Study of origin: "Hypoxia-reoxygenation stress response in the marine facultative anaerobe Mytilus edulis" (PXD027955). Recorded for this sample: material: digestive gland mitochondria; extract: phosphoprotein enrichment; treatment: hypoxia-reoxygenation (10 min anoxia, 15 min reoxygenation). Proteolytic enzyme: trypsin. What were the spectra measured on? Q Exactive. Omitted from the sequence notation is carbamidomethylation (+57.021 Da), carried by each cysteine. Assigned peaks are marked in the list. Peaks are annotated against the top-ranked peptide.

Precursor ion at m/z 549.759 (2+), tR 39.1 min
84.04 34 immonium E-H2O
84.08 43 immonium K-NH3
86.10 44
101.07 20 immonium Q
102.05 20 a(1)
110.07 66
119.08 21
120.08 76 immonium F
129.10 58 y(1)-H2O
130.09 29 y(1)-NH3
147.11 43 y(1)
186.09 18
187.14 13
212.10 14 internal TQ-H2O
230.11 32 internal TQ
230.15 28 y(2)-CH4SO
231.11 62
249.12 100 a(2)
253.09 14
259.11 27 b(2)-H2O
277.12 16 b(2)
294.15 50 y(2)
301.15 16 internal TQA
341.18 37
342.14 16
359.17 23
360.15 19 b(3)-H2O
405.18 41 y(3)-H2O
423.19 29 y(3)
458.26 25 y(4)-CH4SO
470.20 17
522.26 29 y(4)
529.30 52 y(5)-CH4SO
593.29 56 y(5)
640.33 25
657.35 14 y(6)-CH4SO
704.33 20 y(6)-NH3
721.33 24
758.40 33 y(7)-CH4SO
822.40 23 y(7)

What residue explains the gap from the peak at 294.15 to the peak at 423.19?
With a residue mass of 129.04, glutamate (E) matches the gap of 129.04.

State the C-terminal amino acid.
Lysine, symbol K.

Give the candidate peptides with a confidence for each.
EFTQAVEM(ox)K
Confidence: secure, 99%

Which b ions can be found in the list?
b2.

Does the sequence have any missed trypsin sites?
Count: 0.

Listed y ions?
y1, y2, y3, y4, y5 and y7.